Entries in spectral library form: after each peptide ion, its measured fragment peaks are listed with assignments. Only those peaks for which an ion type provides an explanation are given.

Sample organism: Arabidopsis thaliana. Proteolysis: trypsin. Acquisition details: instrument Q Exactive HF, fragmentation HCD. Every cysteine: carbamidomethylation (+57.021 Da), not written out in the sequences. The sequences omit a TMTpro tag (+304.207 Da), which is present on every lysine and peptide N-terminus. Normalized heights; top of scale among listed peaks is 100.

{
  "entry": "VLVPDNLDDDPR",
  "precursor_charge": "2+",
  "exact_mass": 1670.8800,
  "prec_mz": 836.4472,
  "mzs": [112.087, 158.092, 175.119, 254.161, 255.145, 272.171, 305.213, 327.130, 376.288, 387.198, 404.282, 502.224, 517.367, 588.440, 616.435, 670.271, 844.378, 1056.458, 1400.725],
  "intensities": [1, 2, 14, 2, 6, 100, 3, 2, 5, 2, 14, 1, 17, 3, 14, 1, 4, 2, 2],
  "assignment": ["imm R-NH3", "y1-NH3+", "y1+", "y2-H2O+", "y2-NH3+", "y2+", "intact tag", "int PDN", "a1+", "y3+", "b1+", "y4+", "b2+", "a3+", "b3+", "int PDNLDD", "y7+", "y9+", "b10+"]
}
Probability correct: 0.99

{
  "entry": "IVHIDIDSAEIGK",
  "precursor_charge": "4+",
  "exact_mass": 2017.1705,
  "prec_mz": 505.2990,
  "mzs": [102.055, 110.071, 305.213, 327.716, 384.258, 390.303, 418.298, 441.771, 451.319, 498.313, 508.341, 517.367, 555.827, 590.338, 599.342, 621.423, 625.858, 654.424],
  "intensities": [29, 44, 36, 51, 10, 12, 48, 94, 67, 13, 100, 40, 39, 34, 13, 11, 8, 23],
  "assignment": ["imm E", "imm H", "intact tag", "b3++", "b4++", "a1+", "b1+", "b5++", "y1+", "b6++", "y2+", "b2+", "b7++", "b8-H2O++", "b8++", "y3+", "b9-H2O++", "b3+"]
}
Probability correct: 0.99

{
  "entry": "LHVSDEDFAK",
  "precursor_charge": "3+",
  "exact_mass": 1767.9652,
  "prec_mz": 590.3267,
  "mzs": [102.056, 110.072, 120.081, 278.183, 305.215, 390.304, 418.299, 428.746, 451.320, 522.358, 550.782, 555.358],
  "intensities": [17, 26, 12, 19, 22, 12, 47, 6, 100, 13, 7, 19],
  "assignment": ["imm E", "imm H", "imm F", "b2++", "intact tag", "a1+", "b1+", "b5++", "y1+", "y2+", "b7++", "b2+"]
}
Probability correct: 0.99